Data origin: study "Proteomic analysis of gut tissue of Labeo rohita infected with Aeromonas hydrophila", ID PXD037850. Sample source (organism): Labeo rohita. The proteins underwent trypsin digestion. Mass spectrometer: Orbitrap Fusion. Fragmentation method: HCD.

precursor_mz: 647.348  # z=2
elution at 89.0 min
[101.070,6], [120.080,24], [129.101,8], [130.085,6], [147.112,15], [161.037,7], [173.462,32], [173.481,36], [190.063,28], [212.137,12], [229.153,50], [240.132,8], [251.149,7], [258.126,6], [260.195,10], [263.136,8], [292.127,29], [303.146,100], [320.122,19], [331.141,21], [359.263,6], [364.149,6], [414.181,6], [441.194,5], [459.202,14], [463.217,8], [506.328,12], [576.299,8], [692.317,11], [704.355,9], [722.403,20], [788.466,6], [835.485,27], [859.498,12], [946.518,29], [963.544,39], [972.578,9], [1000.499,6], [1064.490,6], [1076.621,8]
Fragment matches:
- y1, 147.112
- y2, 260.195
- y3, 359.263
- y4, 506.328
- y6, 722.403
- y7, 835.485
- y8, 963.544
- y9, 1076.621
- b2, 331.141
- b3, 459.202
- y1-H2O, 129.101
- y1-NH3, 130.085
- y8-NH3, 946.518
- a1, 190.063
- a2, 303.146
- internal TDF, 364.149
- internal TDFV, 463.217
- immonium Q, 101.070
- immonium F, 120.080
Peptide call: (cam)-C(cam)LQLTDFVIK (0.70); else something else (0.30)
Precursor neutral mass: 1292.681 Da